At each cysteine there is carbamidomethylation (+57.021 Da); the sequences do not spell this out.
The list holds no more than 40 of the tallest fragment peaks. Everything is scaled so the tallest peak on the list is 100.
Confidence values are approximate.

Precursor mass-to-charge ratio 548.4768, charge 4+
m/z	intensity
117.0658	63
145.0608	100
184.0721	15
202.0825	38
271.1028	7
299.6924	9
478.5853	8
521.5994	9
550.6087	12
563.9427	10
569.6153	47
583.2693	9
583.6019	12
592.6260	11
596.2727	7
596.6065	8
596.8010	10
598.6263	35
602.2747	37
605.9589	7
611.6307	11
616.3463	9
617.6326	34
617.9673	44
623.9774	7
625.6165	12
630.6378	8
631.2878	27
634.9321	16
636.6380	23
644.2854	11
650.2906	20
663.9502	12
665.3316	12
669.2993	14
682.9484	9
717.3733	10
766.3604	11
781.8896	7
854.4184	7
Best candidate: SGGSGSESDHTTRS(+79.97)S(+79.97)LRGPR
Reliability: very low, 20%
Alternative assignments: SGGSGSESDHT(+79.97)TRSS(+79.97)LRGPR (very low, 15%); SGGSGSESDHTT(+79.97)RSS(+79.97)LRGPR (very low, 15%); SGGSGSESDHT(+79.97)TRS(+79.97)SLRGPR (very low, 15%)
Ions assigned (best match): {"a2": 117.0658, "b2": 145.0608, "b3-H2O": 184.0721, "b3": 202.0825, "b4-H2O": 271.1028, "y5++": 299.6924, "y10-H3PO4++": 596.8010, "y16+++": 634.9321, "y17+++": 663.9502, "y11-H3PO4++": 665.3316, "y18+++": 682.9484, "y13-H3PO4++": 766.3604}

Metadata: The sample analysed here came from Homo sapiens. Sample details: strain: HEK293T; material: cells, anti-FLAG immunoprecipitate (DVL3 gel band); genotype: FLAG-DVL3 overexpression; treatment: NEK2 co-expression; extract: TiO2 phosphopeptide enrichment. Digestion was done with trypsin. These are HCD spectra acquired on LTQ Orbitrap Elite.